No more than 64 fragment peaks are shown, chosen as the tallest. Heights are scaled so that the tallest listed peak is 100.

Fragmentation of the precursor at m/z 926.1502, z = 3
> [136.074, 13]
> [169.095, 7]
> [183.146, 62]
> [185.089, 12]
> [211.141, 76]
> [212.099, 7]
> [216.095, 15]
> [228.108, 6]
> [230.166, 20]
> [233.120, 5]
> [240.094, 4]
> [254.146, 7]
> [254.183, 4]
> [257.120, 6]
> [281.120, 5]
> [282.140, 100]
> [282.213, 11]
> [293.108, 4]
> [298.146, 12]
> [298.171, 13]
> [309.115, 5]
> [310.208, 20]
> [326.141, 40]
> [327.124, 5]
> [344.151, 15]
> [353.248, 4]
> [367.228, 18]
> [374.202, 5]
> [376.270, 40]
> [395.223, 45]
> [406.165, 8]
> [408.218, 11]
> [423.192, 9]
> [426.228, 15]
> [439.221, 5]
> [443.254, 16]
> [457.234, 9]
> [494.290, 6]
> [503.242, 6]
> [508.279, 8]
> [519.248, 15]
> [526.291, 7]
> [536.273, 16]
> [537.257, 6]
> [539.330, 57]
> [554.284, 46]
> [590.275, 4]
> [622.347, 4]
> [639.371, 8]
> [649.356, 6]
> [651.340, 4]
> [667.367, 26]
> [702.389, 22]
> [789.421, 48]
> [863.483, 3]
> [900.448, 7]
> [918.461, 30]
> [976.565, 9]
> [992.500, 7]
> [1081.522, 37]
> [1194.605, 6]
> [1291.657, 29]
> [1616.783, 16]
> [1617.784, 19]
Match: [+42.0106]-AAPLVPLSQQIPGGNPLYESYYK[+229.1629] (confidence 99%)
Modifications: acetylation on the N-terminus and a TMT 6/10/11-plex tag on K23 | Chemical formula: C127[13C]4H199N28[15N]O37 | Explained intensity: 84% | Protein match: Epidermal growth factor receptor substrate 15-like 1 (Eps15l1, Q60902) | Position in protein: 2-24
Interpreted peaks: imm(Y) 136.074; int(AP) 169.095; int(PL-CO) 183.146; b2 185.089; int(PL) 211.141; int(NP) 212.099; int(SQ) 216.095; cleaved tag 230.166; a3 254.146; int(QQ) 257.120; b3 282.140; int(YE) 293.108; int(PLS) 298.171; int(PLV) 310.208; int(PGGN) 326.141; int(SQQ) 344.151; a4 367.228; int(PLY) 374.202; y1 376.270; b4 395.223; int(PGGNP) 423.192; int(PLSQ) 426.228; int(LSQQ) 457.234; b5 494.290; int(PLYE) 503.242; int(PGGNPL) 536.273; y2 539.330; int(PLSQQ) 554.284; int(PLYES) 590.275; int(PLSQQI) 667.367; y3 702.389; y4 789.421; y5-H2O 900.448; y5 918.461; y6 1081.522; y7 1194.605; y8 1291.657; y12 1616.783; y12 13C 1617.784

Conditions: The sample comes from Mus musculus. Experimental condition: run type: fraction series; material: striatum; mixed conditions: vehicle + L-dopa and sitagliptin + L-dopa; fraction: fraction 07. Proteins were subjected to digestion with trypsin. Instrument: Orbitrap Exploris 240 (fragmentation by HCD).